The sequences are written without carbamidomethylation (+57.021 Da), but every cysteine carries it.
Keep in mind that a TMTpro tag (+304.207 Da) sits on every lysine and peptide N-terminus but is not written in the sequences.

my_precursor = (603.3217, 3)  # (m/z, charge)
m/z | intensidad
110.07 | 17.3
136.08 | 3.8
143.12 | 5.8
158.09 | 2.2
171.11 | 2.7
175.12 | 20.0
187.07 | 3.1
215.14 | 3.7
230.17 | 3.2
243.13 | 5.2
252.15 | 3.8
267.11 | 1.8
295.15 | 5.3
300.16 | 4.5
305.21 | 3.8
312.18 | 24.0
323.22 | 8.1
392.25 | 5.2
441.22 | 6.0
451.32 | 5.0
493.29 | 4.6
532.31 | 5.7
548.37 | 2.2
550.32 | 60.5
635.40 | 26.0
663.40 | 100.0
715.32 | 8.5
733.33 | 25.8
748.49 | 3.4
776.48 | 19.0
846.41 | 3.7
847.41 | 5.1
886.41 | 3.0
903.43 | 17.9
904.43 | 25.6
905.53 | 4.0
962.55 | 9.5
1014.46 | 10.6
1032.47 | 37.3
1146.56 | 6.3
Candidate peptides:
1. STGLIEGLEYEHR, probability 0.99
Modified residues: only the fixed ones
Formula: C73[13C]7H127N19[15N]2O26
Calculated mass: 1806.9437 Da
Intensity explained: 88%
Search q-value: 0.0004
Protein's organism: Python bivittatus
Measured neutral mass: 1806.943 Da
Annotation: 110.07 immonium H, 136.08 immonium Y, 143.12 int(GL-CO), 158.09 y1-NH3, 171.11 int(GL), 175.12 y1, 187.07 int(EG), 215.14 int(IE-CO), 243.13 int(IE), 267.11 int(EH), 295.15 y2-NH3, 300.16 int(IEG), 305.21 whole tag, 312.18 y2, 392.25 b1, 441.22 y3, 493.29 b2, 532.31 b3-H2O, 550.32 b3, 635.40 a4, 663.40 b4, 715.32 y5-H2O, 733.33 y5, 748.49 a5, 776.48 b5, 846.41 y6, 886.41 y7-NH3, 903.43 y7, 905.53 b6, 962.55 b7, 1014.46 y8-H2O, 1032.47 y8

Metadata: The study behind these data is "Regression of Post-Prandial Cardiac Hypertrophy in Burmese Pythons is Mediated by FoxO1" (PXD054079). The sample originates from Python bivittatus. Ventricle lysed in SDS buffer, reduced/alkylated, SP3 digestion with Lys-C/trypsin, TMTpro 16-plex labelling, high-pH reversed-phase fractionation into 12 fractions, nano C18 LC on Q Exactive HF-X, HCD MS2 data-dependent top-15. The sample: material: heart ventricle tissue; mixed: pooled feeding timepoints (TMT multiplex). Enzyme: trypsin. Run on Q Exactive HF-X. Fragments with a clear isotope pattern were recalculated as singly charged ions.